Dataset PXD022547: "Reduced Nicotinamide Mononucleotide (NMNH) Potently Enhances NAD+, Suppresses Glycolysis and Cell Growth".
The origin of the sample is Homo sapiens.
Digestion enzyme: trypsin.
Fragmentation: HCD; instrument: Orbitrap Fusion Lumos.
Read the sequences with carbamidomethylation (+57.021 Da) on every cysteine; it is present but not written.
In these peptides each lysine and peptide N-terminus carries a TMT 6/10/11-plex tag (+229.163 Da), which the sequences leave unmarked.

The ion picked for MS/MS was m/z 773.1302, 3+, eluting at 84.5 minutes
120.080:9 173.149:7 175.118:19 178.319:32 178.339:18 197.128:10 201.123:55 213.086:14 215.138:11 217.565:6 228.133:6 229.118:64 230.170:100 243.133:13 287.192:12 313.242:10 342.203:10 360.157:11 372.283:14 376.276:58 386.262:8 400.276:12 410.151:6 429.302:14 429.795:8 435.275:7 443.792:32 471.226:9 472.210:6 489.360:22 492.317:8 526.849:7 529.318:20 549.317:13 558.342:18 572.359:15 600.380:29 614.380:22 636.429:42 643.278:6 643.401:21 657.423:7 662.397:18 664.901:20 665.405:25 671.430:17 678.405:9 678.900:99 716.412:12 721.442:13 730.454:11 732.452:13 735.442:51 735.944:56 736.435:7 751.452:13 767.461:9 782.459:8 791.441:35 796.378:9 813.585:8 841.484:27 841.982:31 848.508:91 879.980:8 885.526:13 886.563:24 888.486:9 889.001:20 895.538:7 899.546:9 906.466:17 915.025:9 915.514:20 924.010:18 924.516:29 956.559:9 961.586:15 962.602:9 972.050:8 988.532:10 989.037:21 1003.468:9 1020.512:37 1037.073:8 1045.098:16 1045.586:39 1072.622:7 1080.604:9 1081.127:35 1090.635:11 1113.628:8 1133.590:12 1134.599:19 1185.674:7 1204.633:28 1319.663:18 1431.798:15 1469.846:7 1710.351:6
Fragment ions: 376.276 = y1; 489.360 = y2; 636.429 = y3; 751.452 = y4; 848.508 = y5; 961.586 = y6; 1090.635 = y7; 1431.798 = y10; 716.412 = y10++; 287.192 = b1; 400.276 = b2; 529.318 = b3; 443.792 = b4++; 492.317 = b5++; 614.380 = b7++; 678.900 = b8++; 735.442 = b9++; 841.484 = b11++; 915.025 = b12++; 1072.622 = y7-H2O; 435.275 = b4-NH3++; 372.283 = a2; 767.461 = parent-NH3+++; 360.157 = PDF internal; 471.226 = PPFE internal; 120.080 = F immonium; 230.170 = whole tag; 735.944 = b9++ isotope; 841.982 = b11++ isotope
Suggested sequence: GIEKPPFELPDFIK
P(correct): 99%
Monoisotopic mass: 2316.3702 Da | Error: -0.6 ppm | Explained intensity: 42% | Species: Homo sapiens | Precursor neutral mass: 2316.369 Da